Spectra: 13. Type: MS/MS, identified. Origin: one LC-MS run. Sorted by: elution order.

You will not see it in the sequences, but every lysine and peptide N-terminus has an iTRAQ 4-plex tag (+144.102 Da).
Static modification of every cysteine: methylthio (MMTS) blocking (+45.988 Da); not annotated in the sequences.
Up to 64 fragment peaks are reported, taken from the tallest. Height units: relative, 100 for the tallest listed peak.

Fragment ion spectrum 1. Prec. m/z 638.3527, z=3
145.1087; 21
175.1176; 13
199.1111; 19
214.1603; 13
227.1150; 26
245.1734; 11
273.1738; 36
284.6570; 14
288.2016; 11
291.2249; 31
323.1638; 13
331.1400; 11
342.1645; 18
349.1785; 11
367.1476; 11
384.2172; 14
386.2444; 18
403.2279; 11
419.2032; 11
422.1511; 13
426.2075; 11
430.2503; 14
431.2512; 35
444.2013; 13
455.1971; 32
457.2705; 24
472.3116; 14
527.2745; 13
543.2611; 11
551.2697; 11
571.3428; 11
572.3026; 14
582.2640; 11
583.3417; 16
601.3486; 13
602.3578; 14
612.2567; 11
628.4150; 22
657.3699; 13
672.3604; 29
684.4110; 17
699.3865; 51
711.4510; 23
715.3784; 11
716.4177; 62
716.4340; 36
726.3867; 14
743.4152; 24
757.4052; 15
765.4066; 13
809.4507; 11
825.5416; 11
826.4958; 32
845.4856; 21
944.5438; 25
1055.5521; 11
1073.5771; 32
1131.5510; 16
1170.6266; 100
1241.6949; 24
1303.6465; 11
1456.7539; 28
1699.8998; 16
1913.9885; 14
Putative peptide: QLASGAAPEVEPGRDK (prob. 90%)
Formula: C76[13C]6H137N23[15N]2O27
Calculated mass: 1912.0258 Da
Taxon: Acidithiobacillus ferrooxidans
Matched peaks: [(145.1087, "tag ion"), (245.1734, "a1+"), (386.2444, "b2+"), (426.2075, "internal PGRD"), (583.3417, "b5-H2O+"), (601.3486, "b5+"), (699.3865, "y5-NH3+"), (716.4177, "y5+"), (726.3867, "b7-NH3+"), (743.4152, "b7+"), (944.5438, "y7+"), (1055.5521, "y8-H2O+"), (1073.5771, "y8+"), (1170.6266, "y9+"), (1456.7539, "y13+")]

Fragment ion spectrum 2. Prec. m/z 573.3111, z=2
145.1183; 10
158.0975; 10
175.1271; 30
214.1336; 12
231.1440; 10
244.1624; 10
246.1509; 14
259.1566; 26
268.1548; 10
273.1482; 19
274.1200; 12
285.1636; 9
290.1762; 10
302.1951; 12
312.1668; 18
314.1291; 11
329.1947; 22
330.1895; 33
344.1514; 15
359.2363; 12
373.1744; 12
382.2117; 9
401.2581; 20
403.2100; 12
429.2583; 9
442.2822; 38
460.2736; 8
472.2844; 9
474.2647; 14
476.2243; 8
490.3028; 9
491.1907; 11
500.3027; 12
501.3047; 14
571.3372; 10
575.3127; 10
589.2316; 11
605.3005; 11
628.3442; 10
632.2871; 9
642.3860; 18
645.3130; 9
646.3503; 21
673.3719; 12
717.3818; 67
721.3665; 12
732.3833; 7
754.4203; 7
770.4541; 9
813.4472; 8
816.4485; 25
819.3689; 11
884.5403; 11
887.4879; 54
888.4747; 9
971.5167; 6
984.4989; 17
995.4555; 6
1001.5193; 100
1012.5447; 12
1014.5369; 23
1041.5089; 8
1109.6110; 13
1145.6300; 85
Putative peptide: NAVAATLADR (prob. 99%)
Formula: C45[13C]3H84N15[15N]O16
Calculated mass: 1144.6322 Da
Taxon: Acidithiobacillus ferrooxidans
Matched peaks: [(259.1566, "b1+"), (302.1951, "a2+"), (330.1895, "b2+"), (344.1514, "y3-NH3+"), (401.2581, "a3+"), (429.2583, "b3+"), (474.2647, "y4+"), (500.3027, "b4+"), (571.3372, "b5+"), (575.3127, "y5+"), (628.3442, "y6-H2O+"), (646.3503, "y6+"), (717.3818, "y7+"), (816.4485, "y8+"), (887.4879, "y9+"), (971.5167, "b9+"), (1145.6300, "p+")]

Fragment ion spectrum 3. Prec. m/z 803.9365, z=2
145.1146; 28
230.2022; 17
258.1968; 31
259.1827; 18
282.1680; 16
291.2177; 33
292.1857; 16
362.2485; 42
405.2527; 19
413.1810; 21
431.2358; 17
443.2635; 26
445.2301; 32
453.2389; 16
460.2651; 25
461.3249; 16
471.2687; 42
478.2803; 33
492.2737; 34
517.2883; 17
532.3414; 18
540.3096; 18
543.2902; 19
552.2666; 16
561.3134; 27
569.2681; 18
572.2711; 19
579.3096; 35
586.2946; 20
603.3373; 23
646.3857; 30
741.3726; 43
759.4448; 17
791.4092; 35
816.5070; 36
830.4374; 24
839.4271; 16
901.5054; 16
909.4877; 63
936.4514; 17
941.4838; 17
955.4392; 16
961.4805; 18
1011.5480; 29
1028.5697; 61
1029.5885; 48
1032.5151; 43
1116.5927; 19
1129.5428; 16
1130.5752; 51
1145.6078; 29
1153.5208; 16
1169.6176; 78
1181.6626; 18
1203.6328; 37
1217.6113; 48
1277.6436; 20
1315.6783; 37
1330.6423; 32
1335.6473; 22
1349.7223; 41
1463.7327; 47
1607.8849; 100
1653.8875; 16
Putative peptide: LFSSPDGLNAVAK (prob. 90%)
Formula: C67[13C]6H119N17[15N]2O21
Calculated mass: 1605.8970 Da
Taxon: Acidithiobacillus ferrooxidans
Matched peaks: [(230.2022, "a1+"), (258.1968, "b1+"), (291.2177, "y1+"), (362.2485, "y2+"), (461.3249, "y3+"), (561.3134, "b4-H2O+"), (791.4092, "b6+"), (816.5070, "y7+"), (1011.5480, "y9-NH3+"), (1028.5697, "y9+"), (1129.5428, "b10-NH3+"), (1349.7223, "y12+")]

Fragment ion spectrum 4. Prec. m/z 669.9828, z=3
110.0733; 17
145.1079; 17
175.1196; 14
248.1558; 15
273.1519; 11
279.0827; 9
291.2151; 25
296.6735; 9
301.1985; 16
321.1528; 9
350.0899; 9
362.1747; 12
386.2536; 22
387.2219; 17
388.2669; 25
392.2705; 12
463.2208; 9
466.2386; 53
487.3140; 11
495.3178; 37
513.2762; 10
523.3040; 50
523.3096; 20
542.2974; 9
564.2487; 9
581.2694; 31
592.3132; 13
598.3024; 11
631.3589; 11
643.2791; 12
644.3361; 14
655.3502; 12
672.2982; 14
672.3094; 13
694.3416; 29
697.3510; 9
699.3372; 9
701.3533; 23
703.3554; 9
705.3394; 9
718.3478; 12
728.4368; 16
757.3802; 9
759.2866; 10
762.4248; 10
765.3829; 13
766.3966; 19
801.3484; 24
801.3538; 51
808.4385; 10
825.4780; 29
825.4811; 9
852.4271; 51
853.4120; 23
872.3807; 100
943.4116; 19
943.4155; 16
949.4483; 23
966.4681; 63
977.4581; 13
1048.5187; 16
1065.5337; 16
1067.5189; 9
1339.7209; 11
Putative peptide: LQHCEAAVNSAIDQYR (prob. 99%)
Formula: C81[13C]3H134N25[15N]O27S2
Calculated mass: 2006.9424 Da
Taxon: Acidithiobacillus ferrooxidans
Matched peaks: [(110.0733, "immonium H"), (145.1079, "tag ion"), (175.1196, "y1+"), (321.1528, "y2-NH3+"), (386.2536, "b2+"), (466.2386, "y3+"), (495.3178, "a3+"), (523.3096, "b3+"), (564.2487, "y4-NH3+"), (581.2694, "y4+"), (672.3094, "b4+"), (694.3416, "y5+"), (705.3394, "b12-H2O++"), (765.3829, "y6+"), (801.3484, "b5+"), (852.4271, "y7+"), (872.3807, "b6+"), (943.4155, "b7+"), (949.4483, "y8-NH3+"), (966.4681, "y8+"), (1048.5187, "y9-NH3+"), (1065.5337, "y9+")]

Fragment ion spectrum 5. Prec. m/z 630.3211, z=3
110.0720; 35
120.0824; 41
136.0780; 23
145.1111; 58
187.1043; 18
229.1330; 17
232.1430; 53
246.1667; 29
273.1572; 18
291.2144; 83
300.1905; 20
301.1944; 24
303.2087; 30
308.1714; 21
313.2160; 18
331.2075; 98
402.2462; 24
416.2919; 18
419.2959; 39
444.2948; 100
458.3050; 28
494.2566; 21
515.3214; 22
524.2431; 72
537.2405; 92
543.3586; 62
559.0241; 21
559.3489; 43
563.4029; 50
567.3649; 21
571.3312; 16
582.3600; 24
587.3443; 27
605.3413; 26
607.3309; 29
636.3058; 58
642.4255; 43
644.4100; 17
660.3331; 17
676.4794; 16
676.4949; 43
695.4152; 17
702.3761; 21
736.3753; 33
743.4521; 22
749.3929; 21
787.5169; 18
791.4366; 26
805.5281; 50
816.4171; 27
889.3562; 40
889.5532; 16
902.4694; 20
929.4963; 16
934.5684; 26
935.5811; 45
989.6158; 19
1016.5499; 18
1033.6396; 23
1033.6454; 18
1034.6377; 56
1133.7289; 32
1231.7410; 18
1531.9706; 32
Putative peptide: WYLEHPQWWQK (prob. 99%)
Formula: C88[13C]6H125N21[15N]2O19
Calculated mass: 1887.9664 Da
Taxon: Acidithiobacillus ferrooxidans
Matched peaks: [(110.0720, "immonium H"), (136.0780, "immonium Y"), (291.2144, "y1+"), (402.2462, "y2-NH3+"), (494.2566, "b2+"), (587.3443, "y3-H2O+"), (605.3413, "y3+"), (607.3309, "b3+"), (736.3753, "b4+"), (791.4366, "y4+"), (902.4694, "y5-NH3+"), (1016.5499, "y6+")]

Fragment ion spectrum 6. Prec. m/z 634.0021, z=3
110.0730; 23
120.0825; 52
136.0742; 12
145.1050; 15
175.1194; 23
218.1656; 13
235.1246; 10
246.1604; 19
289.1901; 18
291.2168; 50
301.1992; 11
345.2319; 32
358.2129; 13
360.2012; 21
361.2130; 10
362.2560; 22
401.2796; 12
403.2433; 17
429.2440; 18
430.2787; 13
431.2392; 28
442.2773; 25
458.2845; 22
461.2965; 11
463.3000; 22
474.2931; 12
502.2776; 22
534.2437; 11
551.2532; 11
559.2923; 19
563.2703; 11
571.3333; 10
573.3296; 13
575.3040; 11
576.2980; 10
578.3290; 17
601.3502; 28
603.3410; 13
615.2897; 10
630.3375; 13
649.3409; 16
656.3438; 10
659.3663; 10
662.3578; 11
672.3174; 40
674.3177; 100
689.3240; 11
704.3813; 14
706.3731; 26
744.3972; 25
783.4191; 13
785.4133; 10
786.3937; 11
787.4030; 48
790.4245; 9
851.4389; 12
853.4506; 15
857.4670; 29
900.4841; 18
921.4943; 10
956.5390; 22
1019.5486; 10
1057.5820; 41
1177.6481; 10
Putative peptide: SGAAAGDILFFGADTAK (prob. 99%)
Formula: C80[13C]6H134N20[15N]2O26
Calculated mass: 1898.9982 Da
Taxon: Acidithiobacillus ferrooxidans
Matched peaks: [(120.0825, "immonium F"), (291.2168, "y1+"), (345.2319, "y2-NH3+"), (360.2012, "b3+"), (362.2560, "y2+"), (403.2433, "a4+"), (431.2392, "b4+"), (463.3000, "y3+"), (502.2776, "b5+"), (559.2923, "b6+"), (578.3290, "y4+"), (662.3578, "y11-H2O++"), (674.3177, "b7+"), (706.3731, "y6+"), (787.4030, "b8+"), (853.4506, "y7+"), (900.4841, "b9+")]

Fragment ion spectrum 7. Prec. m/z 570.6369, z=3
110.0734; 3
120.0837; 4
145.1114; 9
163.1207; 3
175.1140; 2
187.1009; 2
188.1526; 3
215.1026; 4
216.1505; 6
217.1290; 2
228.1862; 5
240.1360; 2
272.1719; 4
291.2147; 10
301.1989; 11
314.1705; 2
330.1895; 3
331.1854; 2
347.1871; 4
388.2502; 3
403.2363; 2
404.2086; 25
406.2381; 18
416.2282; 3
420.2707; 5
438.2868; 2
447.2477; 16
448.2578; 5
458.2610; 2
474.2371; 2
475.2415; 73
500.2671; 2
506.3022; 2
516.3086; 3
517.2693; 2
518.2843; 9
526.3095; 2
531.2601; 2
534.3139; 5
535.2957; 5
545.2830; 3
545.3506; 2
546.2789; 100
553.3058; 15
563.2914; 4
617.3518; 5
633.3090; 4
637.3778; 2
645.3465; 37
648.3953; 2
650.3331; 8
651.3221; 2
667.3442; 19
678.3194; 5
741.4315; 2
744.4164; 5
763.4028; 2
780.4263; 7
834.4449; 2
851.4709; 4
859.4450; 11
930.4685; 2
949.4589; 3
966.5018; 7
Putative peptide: AMGAAVVDALNFKD (prob. 99%)
Formula: C70[13C]6H124N18[15N]2O22S
Calculated mass: 1708.9062 Da
Taxon: Acidithiobacillus ferrooxidans
Matched peaks: [(120.0837, "immonium F"), (188.1526, "a1+"), (215.1026, "internal VD"), (216.1505, "b1+"), (314.1705, "internal VVD"), (347.1871, "b2+"), (404.2086, "b3+"), (406.2381, "y2+"), (420.2707, "internal FK"), (447.2477, "a4+"), (475.2415, "b4+"), (518.2843, "a5+"), (534.3139, "internal NFK"), (535.2957, "y3-H2O+"), (546.2789, "b5+"), (553.3058, "y3+"), (617.3518, "a6+"), (645.3465, "b6+"), (650.3331, "y4-NH3+"), (667.3442, "y4+"), (744.4164, "b7+"), (763.4028, "y5-NH3+"), (780.4263, "y5+"), (834.4449, "y6-NH3+"), (851.4709, "y6+"), (859.4450, "b8+"), (930.4685, "b9+"), (949.4589, "y7-NH3+"), (966.5018, "y7+")]

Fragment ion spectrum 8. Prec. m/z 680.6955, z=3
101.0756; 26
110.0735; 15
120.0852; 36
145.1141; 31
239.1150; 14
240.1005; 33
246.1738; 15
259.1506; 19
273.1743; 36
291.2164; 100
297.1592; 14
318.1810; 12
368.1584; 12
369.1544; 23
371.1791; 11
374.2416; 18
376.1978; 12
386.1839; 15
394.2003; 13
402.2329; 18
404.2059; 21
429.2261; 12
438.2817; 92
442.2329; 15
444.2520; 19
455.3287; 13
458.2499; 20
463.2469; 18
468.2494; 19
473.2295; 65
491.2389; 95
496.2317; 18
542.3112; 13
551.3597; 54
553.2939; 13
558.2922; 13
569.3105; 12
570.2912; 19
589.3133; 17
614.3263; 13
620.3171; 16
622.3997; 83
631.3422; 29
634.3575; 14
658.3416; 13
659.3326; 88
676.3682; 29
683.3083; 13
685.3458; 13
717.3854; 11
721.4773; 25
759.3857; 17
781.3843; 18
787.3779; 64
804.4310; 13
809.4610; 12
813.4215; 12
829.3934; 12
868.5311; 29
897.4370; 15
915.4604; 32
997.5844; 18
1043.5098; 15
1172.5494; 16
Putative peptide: QMSPAQQQEFVALFK (prob. 99%)
Formula: C87[13C]6H146N22[15N]2O25S
Calculated mass: 2039.0754 Da
Taxon: Acidithiobacillus ferrooxidans
Matched peaks: [(291.2164, "y1+"), (318.1810, "internal FVA"), (404.2059, "b2+"), (438.2817, "y2+"), (463.2469, "a3+"), (473.2295, "b3-H2O+"), (491.2389, "b3+"), (551.3597, "y3+"), (570.2912, "b4-H2O+"), (622.3997, "y4+"), (659.3326, "b5+"), (721.4773, "y5+"), (787.3779, "b6+"), (868.5311, "y6+"), (897.4370, "b7-H2O+"), (915.4604, "b7+"), (997.5844, "y7+"), (1043.5098, "b8+"), (1172.5494, "b9+")]

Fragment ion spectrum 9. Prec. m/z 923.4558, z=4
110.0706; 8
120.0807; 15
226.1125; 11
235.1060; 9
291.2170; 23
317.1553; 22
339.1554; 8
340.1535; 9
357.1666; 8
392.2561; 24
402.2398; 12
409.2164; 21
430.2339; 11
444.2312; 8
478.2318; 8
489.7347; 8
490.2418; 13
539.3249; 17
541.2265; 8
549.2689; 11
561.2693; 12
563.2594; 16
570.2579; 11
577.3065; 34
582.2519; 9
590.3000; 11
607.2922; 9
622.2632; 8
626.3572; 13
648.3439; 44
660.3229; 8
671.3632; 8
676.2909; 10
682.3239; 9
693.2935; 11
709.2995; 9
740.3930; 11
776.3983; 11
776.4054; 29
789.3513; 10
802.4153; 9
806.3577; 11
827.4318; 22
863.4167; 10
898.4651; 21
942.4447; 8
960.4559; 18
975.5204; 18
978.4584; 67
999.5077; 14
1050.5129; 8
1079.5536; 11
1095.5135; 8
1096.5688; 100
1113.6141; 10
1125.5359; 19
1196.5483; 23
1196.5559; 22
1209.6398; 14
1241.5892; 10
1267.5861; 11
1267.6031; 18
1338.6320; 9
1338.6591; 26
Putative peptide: YTPAAQSDFAAAYALSPQNNQGALPTASNSFTK (prob. 99%)
Formula: C158[13C]6H248N42[15N]2O53
Calculated mass: 3689.8205 Da
Taxon: Acidithiobacillus ferrooxidans
Matched peaks: [(120.0807, "immonium F"), (235.1060, "internal AY"), (291.2170, "y1+"), (392.2561, "y2+"), (409.2164, "b2+"), (539.3249, "y3+"), (577.3065, "b4+"), (626.3572, "y4+"), (648.3439, "b5+"), (740.3930, "y5+"), (776.4054, "b6+"), (827.4318, "y6+"), (863.4167, "b7+"), (898.4651, "y7+"), (960.4559, "b8-H2O+"), (978.4584, "b8+"), (999.5077, "y8+"), (1079.5536, "y9-NH3+"), (1096.5688, "y9+"), (1125.5359, "b9+"), (1196.5559, "b10+"), (1209.6398, "y10+"), (1267.6031, "b11+"), (1338.6320, "b12+")]

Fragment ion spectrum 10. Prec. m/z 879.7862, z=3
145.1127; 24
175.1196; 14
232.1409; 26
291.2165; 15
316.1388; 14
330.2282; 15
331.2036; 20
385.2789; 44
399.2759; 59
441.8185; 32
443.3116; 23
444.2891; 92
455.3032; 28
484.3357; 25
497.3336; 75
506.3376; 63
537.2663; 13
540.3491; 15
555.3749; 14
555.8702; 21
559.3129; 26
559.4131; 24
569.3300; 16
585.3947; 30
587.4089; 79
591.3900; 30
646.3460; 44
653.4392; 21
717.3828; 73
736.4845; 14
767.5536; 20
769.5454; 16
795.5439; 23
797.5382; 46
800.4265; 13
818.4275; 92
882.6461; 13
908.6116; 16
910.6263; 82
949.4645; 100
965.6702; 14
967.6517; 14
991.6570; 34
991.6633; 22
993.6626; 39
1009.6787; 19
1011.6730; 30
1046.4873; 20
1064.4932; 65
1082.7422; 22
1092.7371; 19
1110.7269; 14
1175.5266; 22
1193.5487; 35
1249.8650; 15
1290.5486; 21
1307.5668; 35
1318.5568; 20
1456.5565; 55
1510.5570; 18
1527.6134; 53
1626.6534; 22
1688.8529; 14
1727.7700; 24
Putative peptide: LGKPLITVACNEDMTASDLVGR (prob. 99%)
Formula: C106[13C]6H193N29[15N]2O35S3
Calculated mass: 2636.3579 Da
Matched peaks: [(175.1196, "y1+"), (232.1409, "y2+"), (331.2036, "y3+"), (399.2759, "b5++"), (444.2891, "y4+"), (497.3336, "b7-H2O++"), (506.3376, "b7++"), (555.8702, "b8++"), (559.3129, "y5+"), (559.4131, "a3+"), (587.4089, "b3+"), (591.3900, "b9++"), (646.3460, "y6+"), (717.3828, "y7+"), (769.5454, "a5+"), (797.5382, "b5+"), (800.4265, "y8-H2O+"), (818.4275, "y8+"), (910.6263, "b6+"), (949.4645, "y9+"), (993.6626, "b7-H2O+"), (1011.6730, "b7+"), (1046.4873, "y10-H2O+"), (1064.4932, "y10+"), (1082.7422, "a8+"), (1092.7371, "b8-H2O+"), (1110.7269, "b8+"), (1175.5266, "y11-H2O+"), (1193.5487, "y11+"), (1290.5486, "y12-NH3+"), (1307.5668, "y12+"), (1456.5565, "y13+"), (1510.5570, "y14-NH3+"), (1527.6134, "y14+"), (1626.6534, "y15+"), (1688.8529, "b13+")]

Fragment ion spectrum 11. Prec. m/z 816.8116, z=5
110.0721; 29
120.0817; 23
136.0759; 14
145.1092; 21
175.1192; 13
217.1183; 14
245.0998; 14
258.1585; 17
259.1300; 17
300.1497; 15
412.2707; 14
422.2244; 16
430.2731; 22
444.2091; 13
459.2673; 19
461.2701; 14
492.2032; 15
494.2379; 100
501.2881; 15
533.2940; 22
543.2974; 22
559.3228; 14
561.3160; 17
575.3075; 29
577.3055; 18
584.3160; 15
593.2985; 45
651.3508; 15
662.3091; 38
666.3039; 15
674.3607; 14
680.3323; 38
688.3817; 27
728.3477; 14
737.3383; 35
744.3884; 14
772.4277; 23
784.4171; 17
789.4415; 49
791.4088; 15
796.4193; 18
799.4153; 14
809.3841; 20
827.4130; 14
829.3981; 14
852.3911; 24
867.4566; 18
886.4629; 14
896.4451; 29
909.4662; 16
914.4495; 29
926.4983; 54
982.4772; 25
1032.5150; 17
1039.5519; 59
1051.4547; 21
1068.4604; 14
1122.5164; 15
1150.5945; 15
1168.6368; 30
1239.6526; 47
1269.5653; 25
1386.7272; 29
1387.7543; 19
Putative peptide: AYDVSFSLGDGLRPGSLADANDEAQFAELHTLGELTR (prob. 90%)
Formula: C175[13C]3H275N48[15N]O61
Calculated mass: 4078.9994 Da
Taxon: Acidithiobacillus ferrooxidans
Matched peaks: [(110.0721, "immonium H"), (120.0817, "immonium F"), (136.0759, "immonium Y"), (145.1092, "tag ion"), (175.1192, "y1+"), (258.1585, "y2-H2O+"), (494.2379, "b3+"), (575.3075, "y5+"), (593.2985, "b4+"), (662.3091, "b5-H2O+"), (680.3323, "b5+"), (688.3817, "y6+"), (772.4277, "y7-NH3+"), (784.4171, "y14-H2O++"), (789.4415, "y7+"), (809.3841, "b6-H2O+"), (827.4130, "b6+"), (909.4662, "y8-NH3+"), (914.4495, "b7+"), (926.4983, "y8+"), (1150.5945, "y10-H2O+"), (1168.6368, "y10+"), (1239.6526, "y11+"), (1386.7272, "y12+")]

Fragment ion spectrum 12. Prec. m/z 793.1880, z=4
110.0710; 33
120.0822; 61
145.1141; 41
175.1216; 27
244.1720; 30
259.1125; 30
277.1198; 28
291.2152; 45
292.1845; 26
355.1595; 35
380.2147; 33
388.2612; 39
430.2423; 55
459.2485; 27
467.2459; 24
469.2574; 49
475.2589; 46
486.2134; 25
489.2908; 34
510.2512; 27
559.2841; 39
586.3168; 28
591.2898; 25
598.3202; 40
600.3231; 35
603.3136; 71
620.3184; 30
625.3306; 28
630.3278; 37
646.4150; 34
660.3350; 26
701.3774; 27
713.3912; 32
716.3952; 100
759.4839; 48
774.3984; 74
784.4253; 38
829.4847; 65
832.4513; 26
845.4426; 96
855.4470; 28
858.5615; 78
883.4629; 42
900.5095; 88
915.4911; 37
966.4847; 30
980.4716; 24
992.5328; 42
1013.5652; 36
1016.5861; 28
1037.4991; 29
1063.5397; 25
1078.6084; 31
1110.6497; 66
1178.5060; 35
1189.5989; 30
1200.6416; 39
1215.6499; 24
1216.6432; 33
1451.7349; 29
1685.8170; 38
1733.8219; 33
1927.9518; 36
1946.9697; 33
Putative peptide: VPQEMPGVEEKVTFSLPLALIQAQTR (prob. 90%)
Formula: C137[13C]6H237N35[15N]2O41S
Calculated mass: 3168.7460 Da
Taxon: Acidithiobacillus ferrooxidans
Matched peaks: [(120.0822, "immonium F"), (175.1216, "y1+"), (244.1720, "b1+"), (355.1595, "internal PQE"), (475.2589, "y4+"), (598.3202, "b4+"), (603.3136, "y5+"), (716.3952, "y6+"), (784.4253, "internal PGVEEK"), (829.4847, "y7+"), (855.4470, "a7+"), (883.4629, "b7+"), (900.5095, "y8+"), (1110.6497, "y10+"), (1946.9697, "b15+")]

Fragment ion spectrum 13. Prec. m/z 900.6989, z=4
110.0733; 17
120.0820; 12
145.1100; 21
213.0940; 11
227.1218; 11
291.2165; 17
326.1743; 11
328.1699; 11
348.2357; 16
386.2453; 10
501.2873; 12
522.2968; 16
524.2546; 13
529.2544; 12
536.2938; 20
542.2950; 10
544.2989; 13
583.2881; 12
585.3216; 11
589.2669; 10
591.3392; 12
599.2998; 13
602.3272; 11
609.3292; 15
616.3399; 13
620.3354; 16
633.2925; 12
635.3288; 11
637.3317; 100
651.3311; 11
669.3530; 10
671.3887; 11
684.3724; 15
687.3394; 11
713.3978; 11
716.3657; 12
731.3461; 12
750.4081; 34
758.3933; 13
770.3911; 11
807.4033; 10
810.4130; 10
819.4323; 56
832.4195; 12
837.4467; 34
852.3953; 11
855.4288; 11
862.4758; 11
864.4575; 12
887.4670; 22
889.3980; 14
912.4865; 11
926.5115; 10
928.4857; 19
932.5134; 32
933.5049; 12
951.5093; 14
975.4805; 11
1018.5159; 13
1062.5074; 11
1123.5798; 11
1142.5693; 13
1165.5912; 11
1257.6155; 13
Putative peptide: IYTDLSLLTANPDITADMNDLFMHITGMGK (prob. 90%)
Formula: C153[13C]6H255N37[15N]2O49S3
Calculated mass: 3598.7965 Da
Taxon: Acidithiobacillus ferrooxidans
Matched peaks: [(110.0733, "immonium H"), (120.0820, "immonium F"), (145.1100, "tag ion"), (291.2165, "y1+"), (348.2357, "y2+"), (522.2968, "b3+"), (529.2544, "internal LFMH"), (536.2938, "y4+"), (583.2881, "y9++"), (609.3292, "a4+"), (637.3317, "b4+"), (750.4081, "b5+"), (819.4323, "b6-H2O+"), (837.4467, "b6+"), (887.4670, "y7+"), (932.5134, "b7-H2O+"), (1018.5159, "y8+"), (1165.5912, "y9+")]

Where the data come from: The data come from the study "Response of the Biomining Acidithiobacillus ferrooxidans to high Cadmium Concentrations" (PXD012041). Species of origin: Acidithiobacillus ferrooxidans ATCC 53993. Cells washed, sonicated; proteins precipitated, reduced (TCEP), alkylated (MMTS), trypsin-digested, iTRAQ 4-plex labelled (114 control, 115 adapted 100 mM CdSO4, 116 75 mM CdSO4 shock), pooled; nanoLC C18 250 min gradient, TripleTOF 5600 IDA. Sample conditions: strain: ATCC 53993; material: cells; itraq mix: control (114), adapted to 100 mM CdSO4 (115), 60 min shock in 75 mM CdSO4 (116). Protein digestion was performed with trypsin. The instrument used was TripleTOF 5600.